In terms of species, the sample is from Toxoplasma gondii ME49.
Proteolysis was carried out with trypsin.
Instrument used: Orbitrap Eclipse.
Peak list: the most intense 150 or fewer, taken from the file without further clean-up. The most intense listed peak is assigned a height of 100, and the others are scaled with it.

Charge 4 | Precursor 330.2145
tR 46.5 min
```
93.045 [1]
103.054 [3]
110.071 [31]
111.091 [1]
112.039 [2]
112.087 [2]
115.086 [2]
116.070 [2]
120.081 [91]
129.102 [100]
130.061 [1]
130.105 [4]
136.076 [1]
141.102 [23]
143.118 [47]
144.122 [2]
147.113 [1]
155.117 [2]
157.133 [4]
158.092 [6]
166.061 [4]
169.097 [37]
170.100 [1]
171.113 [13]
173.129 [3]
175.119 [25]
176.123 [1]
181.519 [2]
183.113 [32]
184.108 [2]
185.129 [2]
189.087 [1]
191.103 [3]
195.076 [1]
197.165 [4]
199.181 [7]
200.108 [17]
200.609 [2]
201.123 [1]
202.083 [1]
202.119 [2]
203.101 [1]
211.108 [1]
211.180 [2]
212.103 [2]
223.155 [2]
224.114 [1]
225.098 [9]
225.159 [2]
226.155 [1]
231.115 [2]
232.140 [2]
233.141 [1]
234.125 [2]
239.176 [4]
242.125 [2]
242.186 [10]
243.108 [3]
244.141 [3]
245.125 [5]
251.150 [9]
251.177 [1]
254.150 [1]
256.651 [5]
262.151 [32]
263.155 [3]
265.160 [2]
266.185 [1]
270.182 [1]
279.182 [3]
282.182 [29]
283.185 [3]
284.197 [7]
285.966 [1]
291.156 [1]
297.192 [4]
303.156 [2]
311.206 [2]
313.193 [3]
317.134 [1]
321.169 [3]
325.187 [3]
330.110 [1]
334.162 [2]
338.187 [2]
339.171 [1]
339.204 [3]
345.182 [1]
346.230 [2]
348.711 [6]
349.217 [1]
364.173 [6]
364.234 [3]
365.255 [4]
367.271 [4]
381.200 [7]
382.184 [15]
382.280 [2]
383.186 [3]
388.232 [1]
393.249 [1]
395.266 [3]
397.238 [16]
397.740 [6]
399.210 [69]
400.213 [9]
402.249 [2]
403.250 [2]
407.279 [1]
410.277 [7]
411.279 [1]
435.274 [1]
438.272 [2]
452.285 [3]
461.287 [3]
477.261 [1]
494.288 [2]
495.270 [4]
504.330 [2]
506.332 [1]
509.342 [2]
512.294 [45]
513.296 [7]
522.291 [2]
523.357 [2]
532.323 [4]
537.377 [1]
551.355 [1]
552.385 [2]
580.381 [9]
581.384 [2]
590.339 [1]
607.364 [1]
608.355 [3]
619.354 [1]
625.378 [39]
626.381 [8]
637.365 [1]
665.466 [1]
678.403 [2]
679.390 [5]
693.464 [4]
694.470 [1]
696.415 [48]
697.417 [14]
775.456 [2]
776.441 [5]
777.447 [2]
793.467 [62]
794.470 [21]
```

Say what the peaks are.
110.071 is Imm-H, 112.087 is Imm-R-NH3, 141.102 is internal PA-CO, 143.118 is a2, 144.122 is a2 isotope, 157.133 is internal AL-CO, 158.092 is y1-NH3, 169.097 is internal PA, 170.100 is internal PA isotope, 171.113 is b2, 175.119 is y1, 176.123 is y1 isotope, 185.129 is internal AL, 191.103 is y3-H2O++, 200.108 is y3++, 200.609 is y3++ isotope, 223.155 is internal IH-CO, 225.098 is internal HS, 226.155 is internal KP, 242.186 is internal LK, 244.141 is y2-H2O, 245.125 is y2-NH3, 251.150 is internal IH, 256.651 is y4++, 262.151 is y2, 263.155 is y2 isotope, 265.160 is y7+++, 266.185 is b3-H2O, 282.182 is internal PAL, 283.185 is internal PAL isotope, 284.197 is b3, 297.192 is internal KPA, 313.193 is y5++, 348.711 is y6++, 364.234 is internal LIH, 381.200 is y3-H2O, 382.184 is y3-NH3, 383.186 is y3-NH3 isotope, 388.232 is y7-H2O++, 395.266 is b8-NH3++, 397.238 is y7++, 397.740 is y7++ isotope, 399.210 is y3, 400.213 is y3 isotope, 410.277 is internal LKPA, 411.279 is internal LKPA isotope, 435.274 is internal ALIH, 452.285 is y8-H2O++, 461.287 is y8++, 494.288 is y4-H2O, 495.270 is y4-NH3, 512.294 is y4, 513.296 is y4 isotope, 532.323 is internal PALIH, 607.364 is y5-H2O, 608.355 is y5-NH3, 619.354 is internal PALIHS, 625.378 is y5, 626.381 is y5 isotope, 665.466 is a7, 678.403 is y6-H2O, 679.390 is y6-NH3, 693.464 is b7, 694.470 is b7 isotope, 696.415 is y6, 697.417 is y6 isotope, 775.456 is y7-H2O, 776.441 is y7-NH3, 777.447 is y7-NH3 isotope, 793.467 is y7, 794.470 is y7 isotope

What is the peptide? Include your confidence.
LGLLKPALIHSR
Estimated confidence: 0.99

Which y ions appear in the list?
y1, y2, y3, y4, y5, y6, y7 and y8.

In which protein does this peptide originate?
Tryptophan--tRNA ligase, cytoplasmic (TGME49_288360, A0A125YPR4), residues 543 to 554.

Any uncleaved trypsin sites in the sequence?
The peptide contains none.